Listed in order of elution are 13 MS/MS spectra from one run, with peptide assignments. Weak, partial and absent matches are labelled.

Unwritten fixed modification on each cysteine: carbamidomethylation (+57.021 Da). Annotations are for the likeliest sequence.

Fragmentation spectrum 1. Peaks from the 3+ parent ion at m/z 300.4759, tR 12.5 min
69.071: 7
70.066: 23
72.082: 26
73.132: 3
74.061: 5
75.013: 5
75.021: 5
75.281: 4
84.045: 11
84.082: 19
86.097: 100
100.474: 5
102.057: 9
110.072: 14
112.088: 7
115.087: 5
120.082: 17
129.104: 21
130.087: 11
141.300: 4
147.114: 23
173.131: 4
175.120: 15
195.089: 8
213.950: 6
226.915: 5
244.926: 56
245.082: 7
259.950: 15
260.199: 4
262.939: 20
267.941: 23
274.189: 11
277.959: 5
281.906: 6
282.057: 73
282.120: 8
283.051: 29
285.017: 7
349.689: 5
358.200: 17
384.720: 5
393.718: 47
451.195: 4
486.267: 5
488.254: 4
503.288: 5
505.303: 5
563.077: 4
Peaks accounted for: no ion series assigned
Plausible peptides: unknown

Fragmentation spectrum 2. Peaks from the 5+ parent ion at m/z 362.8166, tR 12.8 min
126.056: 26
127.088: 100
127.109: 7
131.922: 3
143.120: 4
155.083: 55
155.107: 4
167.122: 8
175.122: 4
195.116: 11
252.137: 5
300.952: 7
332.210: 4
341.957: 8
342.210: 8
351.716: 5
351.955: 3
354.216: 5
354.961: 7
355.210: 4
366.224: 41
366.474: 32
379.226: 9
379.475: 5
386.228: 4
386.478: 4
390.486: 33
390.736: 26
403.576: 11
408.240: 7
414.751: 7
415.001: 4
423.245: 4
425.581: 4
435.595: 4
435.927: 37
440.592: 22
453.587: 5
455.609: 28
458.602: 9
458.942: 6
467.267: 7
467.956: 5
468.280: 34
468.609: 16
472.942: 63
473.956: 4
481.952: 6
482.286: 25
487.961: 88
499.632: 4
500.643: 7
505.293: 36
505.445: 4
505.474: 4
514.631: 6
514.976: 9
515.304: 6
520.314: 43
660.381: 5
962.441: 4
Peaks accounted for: no ion series assigned
Plausible peptides: not identified

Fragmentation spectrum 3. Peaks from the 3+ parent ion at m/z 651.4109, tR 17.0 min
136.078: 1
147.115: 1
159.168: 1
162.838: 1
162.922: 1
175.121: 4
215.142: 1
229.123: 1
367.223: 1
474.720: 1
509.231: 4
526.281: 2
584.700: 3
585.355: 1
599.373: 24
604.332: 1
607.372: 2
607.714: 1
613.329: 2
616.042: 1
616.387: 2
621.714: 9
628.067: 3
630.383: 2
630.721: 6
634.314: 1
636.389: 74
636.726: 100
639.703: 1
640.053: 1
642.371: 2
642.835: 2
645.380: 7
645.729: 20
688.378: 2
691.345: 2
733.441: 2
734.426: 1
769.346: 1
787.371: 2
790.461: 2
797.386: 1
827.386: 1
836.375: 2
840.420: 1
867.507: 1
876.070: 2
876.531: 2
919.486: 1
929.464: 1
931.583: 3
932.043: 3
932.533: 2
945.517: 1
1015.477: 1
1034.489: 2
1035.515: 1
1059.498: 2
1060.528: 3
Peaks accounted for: no ion series assigned
Plausible peptides: no peptide assigned

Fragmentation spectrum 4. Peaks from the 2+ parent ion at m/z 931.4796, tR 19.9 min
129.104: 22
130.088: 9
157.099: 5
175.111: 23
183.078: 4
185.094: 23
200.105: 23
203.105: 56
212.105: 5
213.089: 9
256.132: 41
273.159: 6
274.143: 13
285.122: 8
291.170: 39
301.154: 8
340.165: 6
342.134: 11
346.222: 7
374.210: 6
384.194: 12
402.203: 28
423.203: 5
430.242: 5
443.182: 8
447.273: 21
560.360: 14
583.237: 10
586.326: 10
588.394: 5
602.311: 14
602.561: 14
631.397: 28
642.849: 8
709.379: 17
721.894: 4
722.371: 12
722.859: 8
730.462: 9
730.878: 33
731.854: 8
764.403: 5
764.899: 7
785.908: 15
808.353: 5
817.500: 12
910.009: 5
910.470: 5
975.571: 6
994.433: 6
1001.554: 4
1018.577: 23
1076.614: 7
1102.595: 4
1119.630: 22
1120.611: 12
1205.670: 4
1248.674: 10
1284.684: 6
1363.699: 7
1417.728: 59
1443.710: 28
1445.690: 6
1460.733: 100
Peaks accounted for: no ion series assigned
Plausible peptides: none found

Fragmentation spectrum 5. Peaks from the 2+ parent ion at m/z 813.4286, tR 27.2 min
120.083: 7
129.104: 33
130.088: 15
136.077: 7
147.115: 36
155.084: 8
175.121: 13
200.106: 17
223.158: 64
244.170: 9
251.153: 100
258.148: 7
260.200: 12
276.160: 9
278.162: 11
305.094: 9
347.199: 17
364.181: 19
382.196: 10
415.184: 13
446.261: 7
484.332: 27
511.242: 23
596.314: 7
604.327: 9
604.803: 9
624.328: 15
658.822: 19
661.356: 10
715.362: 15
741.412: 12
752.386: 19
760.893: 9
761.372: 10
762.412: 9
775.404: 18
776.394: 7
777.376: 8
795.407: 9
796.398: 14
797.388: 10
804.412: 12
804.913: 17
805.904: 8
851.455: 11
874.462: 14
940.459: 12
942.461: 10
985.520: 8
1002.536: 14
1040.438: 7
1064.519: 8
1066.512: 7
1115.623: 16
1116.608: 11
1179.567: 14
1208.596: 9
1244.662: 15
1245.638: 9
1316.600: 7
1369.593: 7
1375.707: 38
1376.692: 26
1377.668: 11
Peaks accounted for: no ion series assigned
Plausible peptides: no reliable match

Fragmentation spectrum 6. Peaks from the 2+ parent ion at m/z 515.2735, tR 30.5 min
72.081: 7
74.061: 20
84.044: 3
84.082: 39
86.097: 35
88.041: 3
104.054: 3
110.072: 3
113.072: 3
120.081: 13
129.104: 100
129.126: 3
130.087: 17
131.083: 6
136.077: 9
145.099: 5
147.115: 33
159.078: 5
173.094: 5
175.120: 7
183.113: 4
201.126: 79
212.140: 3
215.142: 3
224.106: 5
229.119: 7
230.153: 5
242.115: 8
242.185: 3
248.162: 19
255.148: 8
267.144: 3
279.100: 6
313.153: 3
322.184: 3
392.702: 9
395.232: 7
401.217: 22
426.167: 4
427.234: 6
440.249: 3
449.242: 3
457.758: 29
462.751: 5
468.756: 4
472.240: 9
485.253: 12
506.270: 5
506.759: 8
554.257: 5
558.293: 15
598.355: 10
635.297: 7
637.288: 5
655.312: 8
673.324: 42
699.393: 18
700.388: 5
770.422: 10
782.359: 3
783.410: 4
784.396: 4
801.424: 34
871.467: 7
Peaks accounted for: 147.12 (y1 +K), 248.16 (y2 +T), 395.23 (y3 +F), 558.29 (y4 +Y), 673.32 (y5 +D), 801.42 (y6 +K), 401.22 (y6(2+)), 457.76 (y7(2+) +L), 229.12 (b2 +DL), 472.24 (b4 +KD), 635.30 (b5 +Y), 782.36 (b6 +F), 129.10 (y1-18), 130.09 (y1-17), 230.15 (y2-18), 655.31 (y5-18), 783.41 (y6-18), 784.40 (y6-17), 392.70 (y6-17(2+)), 449.24 (y7-17(2+)), 88.04 (a1), 201.13 (a2), 506.27 (precursor-18(2+)), 506.76 (precursor-17(2+)), 279.10 (int(DY)), 426.17 (int(DYF)), 74.06 (T immonium), 84.08 (K-17 immonium), 86.10 (L/I immonium), 120.08 (F immonium), 136.08 (Y immonium)
Plausible peptides: {"DLKDYFTK": 0.98}
Modifications: none | Chemical formula: C48H72N10O15 | Precursor error: +14.2 ppm | Share of listed intensity explained: 77% | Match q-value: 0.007 | Taxon: Homo sapiens

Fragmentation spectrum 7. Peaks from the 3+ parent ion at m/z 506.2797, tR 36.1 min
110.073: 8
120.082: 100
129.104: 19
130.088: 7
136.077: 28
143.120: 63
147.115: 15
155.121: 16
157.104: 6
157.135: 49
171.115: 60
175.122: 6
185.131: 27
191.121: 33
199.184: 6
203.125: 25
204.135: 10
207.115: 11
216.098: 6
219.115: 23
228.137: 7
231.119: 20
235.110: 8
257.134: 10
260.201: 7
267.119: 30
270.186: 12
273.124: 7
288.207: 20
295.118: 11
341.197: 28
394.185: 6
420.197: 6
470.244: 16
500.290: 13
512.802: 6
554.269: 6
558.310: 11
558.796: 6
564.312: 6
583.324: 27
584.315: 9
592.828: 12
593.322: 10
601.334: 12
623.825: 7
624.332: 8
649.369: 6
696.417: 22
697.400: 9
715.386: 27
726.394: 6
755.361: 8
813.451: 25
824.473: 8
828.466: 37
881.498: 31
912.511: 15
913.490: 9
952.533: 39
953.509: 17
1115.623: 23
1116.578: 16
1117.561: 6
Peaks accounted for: no ion series assigned
Plausible peptides: not identified

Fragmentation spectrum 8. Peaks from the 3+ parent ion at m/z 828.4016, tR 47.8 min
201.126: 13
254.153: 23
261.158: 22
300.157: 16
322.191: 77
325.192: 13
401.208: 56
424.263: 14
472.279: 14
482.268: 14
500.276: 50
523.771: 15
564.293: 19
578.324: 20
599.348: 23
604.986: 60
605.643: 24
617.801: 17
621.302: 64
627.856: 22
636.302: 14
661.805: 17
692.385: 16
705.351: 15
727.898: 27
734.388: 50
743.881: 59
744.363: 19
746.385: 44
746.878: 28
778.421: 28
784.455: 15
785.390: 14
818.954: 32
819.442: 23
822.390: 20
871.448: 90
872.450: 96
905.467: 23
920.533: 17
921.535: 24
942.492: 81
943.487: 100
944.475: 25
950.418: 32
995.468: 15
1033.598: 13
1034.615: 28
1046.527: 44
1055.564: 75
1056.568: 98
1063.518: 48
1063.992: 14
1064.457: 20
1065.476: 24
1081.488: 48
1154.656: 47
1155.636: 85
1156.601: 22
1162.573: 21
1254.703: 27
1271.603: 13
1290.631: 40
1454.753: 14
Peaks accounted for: 322.19 (y2 +FR), 617.80 (y10(2+)), 1081.49 (b19(2+)), 822.39 (precursor-18(3+))
Plausible peptides: {"EAPEEDPRLPDNFRPPGEDFR": 0.45, "something unlisted": 0.55}

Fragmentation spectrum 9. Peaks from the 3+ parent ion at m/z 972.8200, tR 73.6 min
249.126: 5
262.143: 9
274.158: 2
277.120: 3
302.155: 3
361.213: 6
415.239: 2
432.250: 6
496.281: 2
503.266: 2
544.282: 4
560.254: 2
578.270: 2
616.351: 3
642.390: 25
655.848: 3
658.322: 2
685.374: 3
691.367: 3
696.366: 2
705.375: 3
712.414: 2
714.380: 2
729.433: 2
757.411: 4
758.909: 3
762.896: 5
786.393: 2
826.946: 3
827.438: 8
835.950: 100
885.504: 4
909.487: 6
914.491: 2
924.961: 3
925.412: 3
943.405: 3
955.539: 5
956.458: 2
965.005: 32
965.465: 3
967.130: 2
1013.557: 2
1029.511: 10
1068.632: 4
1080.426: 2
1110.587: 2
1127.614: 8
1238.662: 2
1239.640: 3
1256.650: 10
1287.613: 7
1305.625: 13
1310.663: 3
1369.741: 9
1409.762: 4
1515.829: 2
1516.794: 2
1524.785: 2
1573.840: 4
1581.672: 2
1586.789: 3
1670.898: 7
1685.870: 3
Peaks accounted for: no ion series assigned
Plausible peptides: none found

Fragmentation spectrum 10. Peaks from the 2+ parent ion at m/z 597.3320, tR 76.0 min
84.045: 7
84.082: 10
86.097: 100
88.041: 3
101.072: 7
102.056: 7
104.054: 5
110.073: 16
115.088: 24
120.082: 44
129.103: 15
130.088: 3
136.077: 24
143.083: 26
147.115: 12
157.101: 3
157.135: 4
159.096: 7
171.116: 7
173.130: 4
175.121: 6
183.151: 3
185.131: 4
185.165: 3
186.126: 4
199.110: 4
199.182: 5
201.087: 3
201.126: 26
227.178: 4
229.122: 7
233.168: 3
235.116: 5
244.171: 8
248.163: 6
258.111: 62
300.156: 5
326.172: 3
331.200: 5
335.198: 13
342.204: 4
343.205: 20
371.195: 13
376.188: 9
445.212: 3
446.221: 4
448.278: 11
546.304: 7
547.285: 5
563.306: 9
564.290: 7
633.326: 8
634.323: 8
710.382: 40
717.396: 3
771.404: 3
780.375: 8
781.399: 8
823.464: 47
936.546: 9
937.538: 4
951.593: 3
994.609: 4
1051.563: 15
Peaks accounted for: no ion series assigned
Plausible peptides: unidentified

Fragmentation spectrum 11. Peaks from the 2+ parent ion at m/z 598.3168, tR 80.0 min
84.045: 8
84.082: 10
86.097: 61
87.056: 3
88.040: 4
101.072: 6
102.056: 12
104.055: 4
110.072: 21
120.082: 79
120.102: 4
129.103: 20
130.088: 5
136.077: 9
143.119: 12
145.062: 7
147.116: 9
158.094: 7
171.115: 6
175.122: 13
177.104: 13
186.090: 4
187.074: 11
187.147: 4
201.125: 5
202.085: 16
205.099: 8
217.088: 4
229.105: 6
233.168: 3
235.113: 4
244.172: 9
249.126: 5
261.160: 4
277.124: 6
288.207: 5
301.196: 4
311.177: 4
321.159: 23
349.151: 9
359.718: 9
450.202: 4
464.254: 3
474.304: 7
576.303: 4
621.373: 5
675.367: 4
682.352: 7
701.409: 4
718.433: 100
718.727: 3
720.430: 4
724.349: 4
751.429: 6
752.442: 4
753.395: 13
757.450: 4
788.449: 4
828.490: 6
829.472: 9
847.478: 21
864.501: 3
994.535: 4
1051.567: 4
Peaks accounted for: no ion series assigned
Plausible peptides: unidentified

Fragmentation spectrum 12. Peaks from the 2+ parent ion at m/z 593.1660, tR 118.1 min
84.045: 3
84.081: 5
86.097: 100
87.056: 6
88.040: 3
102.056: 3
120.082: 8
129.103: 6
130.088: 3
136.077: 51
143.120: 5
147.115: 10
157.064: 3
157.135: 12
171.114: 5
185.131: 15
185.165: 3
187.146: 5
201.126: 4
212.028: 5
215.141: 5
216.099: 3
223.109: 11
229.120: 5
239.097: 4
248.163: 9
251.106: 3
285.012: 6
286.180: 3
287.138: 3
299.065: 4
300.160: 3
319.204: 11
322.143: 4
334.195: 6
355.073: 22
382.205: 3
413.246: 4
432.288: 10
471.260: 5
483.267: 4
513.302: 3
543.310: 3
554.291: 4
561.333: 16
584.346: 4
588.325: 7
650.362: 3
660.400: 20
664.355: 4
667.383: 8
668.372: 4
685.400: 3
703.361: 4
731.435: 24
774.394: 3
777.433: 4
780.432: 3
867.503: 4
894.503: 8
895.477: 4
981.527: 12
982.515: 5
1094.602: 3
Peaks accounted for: no ion series assigned
Plausible peptides: none found

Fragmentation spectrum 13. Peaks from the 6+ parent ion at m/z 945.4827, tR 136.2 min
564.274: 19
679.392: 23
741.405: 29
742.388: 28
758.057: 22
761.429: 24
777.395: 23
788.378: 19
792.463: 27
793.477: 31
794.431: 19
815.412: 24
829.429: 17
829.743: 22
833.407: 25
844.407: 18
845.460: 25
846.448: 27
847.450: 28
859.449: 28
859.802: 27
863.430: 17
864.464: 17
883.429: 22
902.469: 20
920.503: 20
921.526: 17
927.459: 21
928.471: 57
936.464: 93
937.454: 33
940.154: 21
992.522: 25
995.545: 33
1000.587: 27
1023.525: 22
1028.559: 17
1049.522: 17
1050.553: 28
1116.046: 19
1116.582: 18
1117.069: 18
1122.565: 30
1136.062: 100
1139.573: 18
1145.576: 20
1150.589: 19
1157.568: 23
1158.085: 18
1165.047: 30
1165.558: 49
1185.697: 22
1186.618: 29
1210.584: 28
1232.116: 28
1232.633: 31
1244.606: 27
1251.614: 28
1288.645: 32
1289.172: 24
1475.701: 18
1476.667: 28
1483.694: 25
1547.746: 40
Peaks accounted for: no ion series assigned
Plausible peptides: unassigned

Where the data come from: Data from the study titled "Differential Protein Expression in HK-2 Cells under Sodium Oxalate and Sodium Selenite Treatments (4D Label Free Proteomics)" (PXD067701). Organism of origin: Homo sapiens. Experimental condition: strain: HK-2; material: cells. Digestion was done with trypsin. Spectra were acquired by HCD fragmentation; the instrument was Q Exactive.